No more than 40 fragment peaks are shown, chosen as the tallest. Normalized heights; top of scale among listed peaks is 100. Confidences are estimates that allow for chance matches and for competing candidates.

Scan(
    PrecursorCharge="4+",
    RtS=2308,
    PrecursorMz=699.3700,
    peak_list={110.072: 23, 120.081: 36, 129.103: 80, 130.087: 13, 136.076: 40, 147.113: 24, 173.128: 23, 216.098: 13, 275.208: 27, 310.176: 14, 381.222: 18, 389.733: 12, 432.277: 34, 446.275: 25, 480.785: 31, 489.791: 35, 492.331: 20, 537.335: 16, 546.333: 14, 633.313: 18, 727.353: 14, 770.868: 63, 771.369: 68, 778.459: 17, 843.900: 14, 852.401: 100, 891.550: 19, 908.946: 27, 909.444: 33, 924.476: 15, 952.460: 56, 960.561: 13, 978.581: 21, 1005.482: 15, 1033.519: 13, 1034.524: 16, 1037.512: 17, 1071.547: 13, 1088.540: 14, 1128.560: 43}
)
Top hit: KLLHQTGLSLYSTSHGFYEEEVKK (almost certain)
Modifications: none
Elemental formula: C127H196N32O39
Calculated monoisotopic mass: 2793.4337 Da
Precursor error: +6.1 ppm
Backbone bonds with an ion: 14 of 23
Protein match: Ethylmalonyl-CoA decarboxylase (ECHDC1, Q9NTX5)
Position in protein: 22-45
Taxon: Homo sapiens
Observed mass: 2793.451 Da
Peak labels: 147.113 y1; 275.208 y2; 924.476 y7; 1071.547 y8; 1128.560 y9; 633.313 y10^2; 727.353 y12^2; 770.868 y13^2; 852.401 y14^2; 908.946 y15^2; 952.460 y16^2; 1037.512 y18^2; 492.331 b4; 778.459 b7; 389.733 b7^2; 891.550 b8; 446.275 b8^2; 978.581 b9; 489.791 b9^2; 546.333 b10^2; 129.103 y1-18; 130.087 y1-17; 381.222 b7-17^2; 960.561 b9-18; 480.785 b9-18^2; 110.072 imm. H; 120.081 imm. F; 136.076 imm. Y; 771.369 y13^2+i; 909.444 y15^2+i

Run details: Sample organism: Homo sapiens. Precursors were fragmented using HCD.